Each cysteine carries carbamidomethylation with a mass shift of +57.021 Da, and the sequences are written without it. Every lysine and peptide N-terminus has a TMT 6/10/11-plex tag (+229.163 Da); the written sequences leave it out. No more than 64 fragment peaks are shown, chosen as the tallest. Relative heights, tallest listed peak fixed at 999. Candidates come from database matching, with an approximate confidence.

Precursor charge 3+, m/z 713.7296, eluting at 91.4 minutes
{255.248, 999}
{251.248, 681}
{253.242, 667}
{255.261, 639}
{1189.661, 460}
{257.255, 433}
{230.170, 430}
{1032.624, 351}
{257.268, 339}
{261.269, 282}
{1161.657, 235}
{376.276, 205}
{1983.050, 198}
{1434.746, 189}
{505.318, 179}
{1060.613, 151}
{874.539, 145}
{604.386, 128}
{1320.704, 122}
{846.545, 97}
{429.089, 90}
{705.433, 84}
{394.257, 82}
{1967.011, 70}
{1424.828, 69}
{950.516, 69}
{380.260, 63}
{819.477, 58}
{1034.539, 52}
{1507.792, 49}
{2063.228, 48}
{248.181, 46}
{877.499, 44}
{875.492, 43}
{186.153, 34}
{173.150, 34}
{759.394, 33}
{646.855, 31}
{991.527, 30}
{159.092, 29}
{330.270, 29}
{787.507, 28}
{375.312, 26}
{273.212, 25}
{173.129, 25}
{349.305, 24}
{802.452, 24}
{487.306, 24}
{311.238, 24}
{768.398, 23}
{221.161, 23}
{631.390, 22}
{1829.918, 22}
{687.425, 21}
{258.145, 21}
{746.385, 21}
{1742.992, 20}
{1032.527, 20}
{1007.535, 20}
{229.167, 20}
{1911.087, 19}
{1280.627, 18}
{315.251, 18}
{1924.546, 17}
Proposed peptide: AKESWEMNTVEK, probability 99%
Formula: C86[13C]12H158N19[15N]3O28S
Share of listed intensity explained: 35%
Bond coverage: 9 of 11
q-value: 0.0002
Stretches of unproven order: A1-E3
Ion assignments: b6 at 1189.661, intact tag at 230.170, a5 at 1032.624, y1 at 376.276, b8 at 1434.746, y2 at 505.318, b5 at 1060.613, b4 at 874.539, y3 at 604.386, b7 at 1320.704, a4 at 846.545, y4 at 705.433, b3++ at 394.257, y6 at 950.516, y5 at 819.477, b9-H2O++ at 759.394, imm(W) at 159.092, b3 at 787.507, a1 at 273.212, y5-NH3 at 802.452, y2-H2O at 487.306, b9++ at 768.398, y4-H2O at 687.425

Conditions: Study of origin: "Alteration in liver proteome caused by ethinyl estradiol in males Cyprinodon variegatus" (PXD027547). Sample from Cyprinodon variegatus. Digested with trypsin. Spectrometer: LTQ Orbitrap Elite.